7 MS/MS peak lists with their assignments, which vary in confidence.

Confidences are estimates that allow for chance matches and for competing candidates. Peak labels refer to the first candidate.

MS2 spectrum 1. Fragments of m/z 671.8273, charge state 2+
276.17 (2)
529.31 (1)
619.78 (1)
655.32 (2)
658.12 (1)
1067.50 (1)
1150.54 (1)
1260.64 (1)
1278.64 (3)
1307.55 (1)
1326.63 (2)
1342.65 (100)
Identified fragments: none made
Best match: not identified

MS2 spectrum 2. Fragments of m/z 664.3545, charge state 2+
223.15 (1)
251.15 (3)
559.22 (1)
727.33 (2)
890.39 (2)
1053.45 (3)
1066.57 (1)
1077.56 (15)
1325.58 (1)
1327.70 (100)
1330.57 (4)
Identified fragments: 1077.56 y8+, 251.15 b2+ +HL, 1066.57 b8+, 223.15 a2+, 1327.70 parent+
Best match: HLPNNK[hydroxyisobutyryl]YIDK 0.35

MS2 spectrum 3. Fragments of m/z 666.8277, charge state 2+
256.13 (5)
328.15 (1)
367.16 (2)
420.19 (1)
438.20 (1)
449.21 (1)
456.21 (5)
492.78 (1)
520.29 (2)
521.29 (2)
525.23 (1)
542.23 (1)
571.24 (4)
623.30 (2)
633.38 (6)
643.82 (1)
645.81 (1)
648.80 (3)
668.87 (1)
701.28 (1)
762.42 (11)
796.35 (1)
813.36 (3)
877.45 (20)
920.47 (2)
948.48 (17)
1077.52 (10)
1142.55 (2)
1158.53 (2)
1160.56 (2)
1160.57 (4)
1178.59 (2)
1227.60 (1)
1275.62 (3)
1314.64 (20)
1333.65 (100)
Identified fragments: 520.29 y3+ +MK[hydroxyisobutyryl]R, 633.38 y4+ +L, 762.42 y5+ +E, 877.45 y6+ +D, 948.48 y7+ +A, 1077.52 y8+ +E, 1178.59 y9+ +T, 1275.62 y10+ +P, 256.13 b3+ +GPT, 456.21 b5+ +EA, 571.24 b6+ +D, 813.36 b8+ +EL, 1158.53 b10+ +MK[hydroxyisobutyryl], 1160.56 y9-H2O+, 367.16 b4-H2O+, 438.20 b5-H2O+, 328.15 int(PTE)
Best match: GPTEADELMK[hydroxyisobutyryl]R 0.90
Taxon: Mus musculus

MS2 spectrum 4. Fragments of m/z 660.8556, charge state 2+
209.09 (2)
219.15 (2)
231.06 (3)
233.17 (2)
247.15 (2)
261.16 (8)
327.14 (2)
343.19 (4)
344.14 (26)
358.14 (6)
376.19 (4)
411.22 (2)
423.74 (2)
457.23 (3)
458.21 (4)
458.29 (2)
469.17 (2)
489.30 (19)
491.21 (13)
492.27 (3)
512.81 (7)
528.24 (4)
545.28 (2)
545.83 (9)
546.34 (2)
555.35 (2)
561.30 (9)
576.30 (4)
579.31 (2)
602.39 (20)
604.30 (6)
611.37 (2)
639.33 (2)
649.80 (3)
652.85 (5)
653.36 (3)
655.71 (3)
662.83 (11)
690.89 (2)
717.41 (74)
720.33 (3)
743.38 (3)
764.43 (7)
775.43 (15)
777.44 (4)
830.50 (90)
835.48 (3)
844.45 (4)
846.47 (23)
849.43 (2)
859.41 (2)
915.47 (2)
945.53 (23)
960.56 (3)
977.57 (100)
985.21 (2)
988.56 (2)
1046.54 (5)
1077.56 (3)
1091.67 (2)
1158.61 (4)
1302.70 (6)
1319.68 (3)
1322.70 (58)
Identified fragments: 489.30 y3+ +K[hydroxyisobutyryl]QK, 602.39 y4+ +L, 717.41 y5+ +D, 830.50 y6+ +L, 977.57 y7+ +F, 545.83 y8++ +I, 231.06 b2+ +DD, 344.14 b3+ +I, 491.21 b4+ +F, 604.30 b5+ +L, 1046.54 b8+ +DLK[hydroxyisobutyryl], 576.30 a5+, 261.16 int(IF), 376.19 int(DIF)
Best match: DDIFLDLK[hydroxyisobutyryl]QK 0.85
Taxon: Mus musculus

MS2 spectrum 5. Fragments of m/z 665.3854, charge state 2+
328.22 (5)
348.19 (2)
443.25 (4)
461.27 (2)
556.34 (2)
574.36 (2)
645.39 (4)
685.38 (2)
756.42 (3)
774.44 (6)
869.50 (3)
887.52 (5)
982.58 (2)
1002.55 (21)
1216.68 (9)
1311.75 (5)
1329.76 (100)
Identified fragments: 348.19 y3+ +NSK, 461.27 y4+ +L, 574.36 y5+ +L, 645.39 y6+ +A, 774.44 y7+ +E, 887.52 y8+ +L, 1002.55 y9+ +D, 1216.68 y10+ +K[hydroxyisobutyryl], 328.22 b2+ +LK[hydroxyisobutyryl], 443.25 b3+ +D, 556.34 b4+ +L, 685.38 b5+ +E, 756.42 b6+ +A, 869.50 b7+ +L, 982.58 b8+ +L, 1329.76 parent+
Best match: LK[hydroxyisobutyryl]DLEALLNSK 0.90
Taxon: Mus musculus

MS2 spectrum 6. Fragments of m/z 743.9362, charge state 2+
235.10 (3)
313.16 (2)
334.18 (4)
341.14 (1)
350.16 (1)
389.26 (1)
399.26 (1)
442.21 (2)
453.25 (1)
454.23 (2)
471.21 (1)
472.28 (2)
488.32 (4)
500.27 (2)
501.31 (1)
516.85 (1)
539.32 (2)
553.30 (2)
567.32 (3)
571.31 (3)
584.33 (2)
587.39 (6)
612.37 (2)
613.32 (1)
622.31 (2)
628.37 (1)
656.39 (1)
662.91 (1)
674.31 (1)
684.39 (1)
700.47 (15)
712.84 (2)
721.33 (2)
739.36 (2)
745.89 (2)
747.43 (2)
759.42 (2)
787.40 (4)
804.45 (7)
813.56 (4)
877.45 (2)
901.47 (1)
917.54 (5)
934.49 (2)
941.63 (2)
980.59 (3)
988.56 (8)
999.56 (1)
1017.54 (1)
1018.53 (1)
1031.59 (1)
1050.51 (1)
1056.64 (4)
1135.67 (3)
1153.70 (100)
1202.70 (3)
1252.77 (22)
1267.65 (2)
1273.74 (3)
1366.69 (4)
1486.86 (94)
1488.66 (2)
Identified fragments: 488.32 y3+ +VK[hydroxyisobutyryl]R, 587.39 y4+ +V, 700.47 y5+ +L, 813.56 y6+ +I, 941.63 y7+ +Q, 1056.64 y8+ +D, 1153.70 y9+ +P, 1252.77 y10+ +V, 235.10 b2+ +YA, 334.18 b3+ +V, 674.31 b6+ +PDQ, 787.40 b7+ +I, 999.56 b9+ +LV, 1135.67 y9-H2O+, 1486.86 parent+, 567.32 int(PDQIL)
Best match: YAVPDQILVVK[hydroxyisobutyryl]R 0.90
Taxon: Mus musculus

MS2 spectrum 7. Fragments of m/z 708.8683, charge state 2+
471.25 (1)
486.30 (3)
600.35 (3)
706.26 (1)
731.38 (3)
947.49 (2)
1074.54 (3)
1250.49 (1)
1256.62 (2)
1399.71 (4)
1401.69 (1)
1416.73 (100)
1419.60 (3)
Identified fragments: 486.30 y3+ +PK[hydroxyisobutyryl]R, 600.35 y4+ +N, 731.38 y5+ +M, 1074.54 y8+ +QNT, 471.25 b5+, 1256.62 y10-H2O+, 1416.73 parent+
Best match: AATVQNTMNPK[hydroxyisobutyryl]R 0.40

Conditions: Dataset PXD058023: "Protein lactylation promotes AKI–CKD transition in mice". Species of origin: Mus musculus. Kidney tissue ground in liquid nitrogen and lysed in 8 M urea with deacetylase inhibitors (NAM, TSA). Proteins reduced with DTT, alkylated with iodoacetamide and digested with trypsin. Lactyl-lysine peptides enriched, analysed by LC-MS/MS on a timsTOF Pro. The digesting enzyme was trypsin. Spectra from timsTOF Pro. Note that fragments of known charge are reported as if singly charged.